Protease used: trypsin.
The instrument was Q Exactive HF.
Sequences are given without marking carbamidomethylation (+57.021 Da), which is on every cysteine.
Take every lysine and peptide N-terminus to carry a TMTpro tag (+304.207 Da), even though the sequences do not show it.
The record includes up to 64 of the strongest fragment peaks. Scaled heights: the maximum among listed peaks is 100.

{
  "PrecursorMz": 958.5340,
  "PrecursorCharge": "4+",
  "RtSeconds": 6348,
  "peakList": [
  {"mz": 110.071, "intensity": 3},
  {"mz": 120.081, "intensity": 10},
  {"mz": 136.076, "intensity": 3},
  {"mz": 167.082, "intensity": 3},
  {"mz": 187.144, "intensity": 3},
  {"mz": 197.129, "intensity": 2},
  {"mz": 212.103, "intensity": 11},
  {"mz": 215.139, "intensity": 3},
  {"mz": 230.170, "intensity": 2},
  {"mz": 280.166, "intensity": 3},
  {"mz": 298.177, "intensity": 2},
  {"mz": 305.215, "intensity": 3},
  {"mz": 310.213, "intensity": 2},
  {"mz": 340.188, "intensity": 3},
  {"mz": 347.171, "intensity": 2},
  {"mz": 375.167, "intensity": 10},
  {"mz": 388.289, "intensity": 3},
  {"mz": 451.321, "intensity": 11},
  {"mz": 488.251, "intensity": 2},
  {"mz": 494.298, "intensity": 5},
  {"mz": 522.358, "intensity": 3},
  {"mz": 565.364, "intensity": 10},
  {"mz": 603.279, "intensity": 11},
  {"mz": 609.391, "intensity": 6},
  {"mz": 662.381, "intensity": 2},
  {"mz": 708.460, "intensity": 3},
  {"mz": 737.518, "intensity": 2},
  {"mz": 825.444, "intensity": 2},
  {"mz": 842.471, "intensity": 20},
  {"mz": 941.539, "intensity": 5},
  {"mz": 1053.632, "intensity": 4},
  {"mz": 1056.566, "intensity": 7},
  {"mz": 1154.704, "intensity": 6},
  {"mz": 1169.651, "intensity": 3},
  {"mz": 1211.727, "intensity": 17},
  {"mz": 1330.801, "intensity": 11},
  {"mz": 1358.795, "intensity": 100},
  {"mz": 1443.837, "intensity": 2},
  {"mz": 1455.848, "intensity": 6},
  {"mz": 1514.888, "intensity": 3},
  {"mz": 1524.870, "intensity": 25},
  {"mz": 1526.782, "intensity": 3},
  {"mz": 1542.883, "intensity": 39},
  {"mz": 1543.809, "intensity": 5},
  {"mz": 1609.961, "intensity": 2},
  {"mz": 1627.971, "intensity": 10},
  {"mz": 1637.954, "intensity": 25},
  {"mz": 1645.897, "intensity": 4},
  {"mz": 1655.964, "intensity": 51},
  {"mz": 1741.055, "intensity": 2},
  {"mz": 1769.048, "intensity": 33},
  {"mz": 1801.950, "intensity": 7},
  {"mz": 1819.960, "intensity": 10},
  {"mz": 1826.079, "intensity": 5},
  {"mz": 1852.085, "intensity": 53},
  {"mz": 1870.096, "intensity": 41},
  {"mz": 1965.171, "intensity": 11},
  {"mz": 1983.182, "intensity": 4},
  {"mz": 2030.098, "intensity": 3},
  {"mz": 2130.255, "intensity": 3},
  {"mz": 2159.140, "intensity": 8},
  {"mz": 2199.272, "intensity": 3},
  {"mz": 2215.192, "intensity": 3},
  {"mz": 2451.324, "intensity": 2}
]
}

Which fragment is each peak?
451.321: y1, 565.364: y2, 842.471: y4, 941.539: y5, 1056.566: y6, 1169.651: y7, 1543.809: y10, 737.518: b1, 1154.704: b5, 1211.727: b6, 1358.795: b7, 1455.848: b8, 1542.883: b9, 1655.964: b10, 1769.048: b11, 1870.096: b12, 1983.182: b13, 2130.255: b14, 662.381: y3-NH3, 825.444: y4-NH3, 1526.782: y10-NH3, 2159.140: y16-NH3, 1524.870: b9-H2O, 1637.954: b10-H2O, 1852.085: b12-H2O, 1965.171: b13-H2O, 2199.272: b15-H2O, 1330.801: a7, 1514.888: a9, 1627.971: a10, 1741.055: a11, 187.144: IT-CO internal, 197.129: IT-H2O internal, 212.103: PN internal, 215.139: IT internal, 280.166: PSL-H2O internal, 298.177: PSL internal, 375.167: PNY internal, 488.251: PNYL internal, 603.279: PNYLD internal, 120.081: immonium F, 136.076: immonium Y, 305.215: intact tag

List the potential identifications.
KSQTTGFPSLITIFSAPNYLDVYNNK
Match probability: 0.99

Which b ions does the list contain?
b1, b5, b6, b7, b8, b9, b10, b11, b12, b13 and b14.